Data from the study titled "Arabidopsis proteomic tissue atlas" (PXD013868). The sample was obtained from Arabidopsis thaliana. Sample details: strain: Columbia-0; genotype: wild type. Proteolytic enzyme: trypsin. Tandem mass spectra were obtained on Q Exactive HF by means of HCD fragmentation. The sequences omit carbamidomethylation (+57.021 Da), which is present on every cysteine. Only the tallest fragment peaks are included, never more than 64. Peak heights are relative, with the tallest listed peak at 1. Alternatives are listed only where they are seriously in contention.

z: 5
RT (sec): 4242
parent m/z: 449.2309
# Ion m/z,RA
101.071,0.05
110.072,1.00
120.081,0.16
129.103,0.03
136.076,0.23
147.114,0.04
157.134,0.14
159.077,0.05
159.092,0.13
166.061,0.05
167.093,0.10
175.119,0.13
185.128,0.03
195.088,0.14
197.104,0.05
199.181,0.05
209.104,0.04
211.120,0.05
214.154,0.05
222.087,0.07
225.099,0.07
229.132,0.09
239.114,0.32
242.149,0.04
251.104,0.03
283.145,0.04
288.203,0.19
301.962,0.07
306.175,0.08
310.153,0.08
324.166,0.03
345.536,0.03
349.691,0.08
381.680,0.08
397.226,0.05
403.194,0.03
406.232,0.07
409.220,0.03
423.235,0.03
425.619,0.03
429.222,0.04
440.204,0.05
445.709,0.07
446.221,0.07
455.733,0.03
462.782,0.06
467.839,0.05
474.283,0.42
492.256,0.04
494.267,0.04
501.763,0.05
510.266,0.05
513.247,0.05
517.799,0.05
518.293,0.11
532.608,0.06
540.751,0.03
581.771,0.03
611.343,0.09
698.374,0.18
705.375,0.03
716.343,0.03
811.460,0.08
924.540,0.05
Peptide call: THAISHDAGYHQLISHWLR (prob. 99%)
Mods: none
Molecular formula: C101H148N32O27
Monoisotopic mass: 2241.1192 Da
Error: -0.5 ppm
Backbone bonds with an ion: 16 of 18
Assigned peaks: 101.071 immonium Q | 110.072 immonium H | 136.076 immonium Y | 157.134 int. AI-CO | 159.092 immonium W | 175.119 y1 | 185.128 int. AI | 197.104 int. SH-CO | 209.104 int. HA | 211.120 a2 | 214.154 int. QL-CO | 225.099 int. SH | 229.132 y3-NH3 2+ | 239.114 b2 | 242.149 int. QL | 288.203 y2 | 306.175 y4 2+ | 310.153 b3 | 324.166 b6 2+ | 349.691 y5 2+ | 381.680 b7 2+ | 397.226 y9 3+ | 406.232 y6 2+ | 409.220 int. HAIS | 423.235 b4 | 440.204 b12 3+ | 445.709 b9 2+ | 474.283 y3 | 492.256 b5-H2O | 494.267 y12 3+ | 510.266 b5 | 517.799 y8-H2O 2+ | 518.293 y8-NH3 2+ | 532.608 y13 3+ | 611.343 y4 | 698.374 y5 | 705.375 y11 2+ | 716.343 b13 2+ | 811.460 y6 | 924.540 y7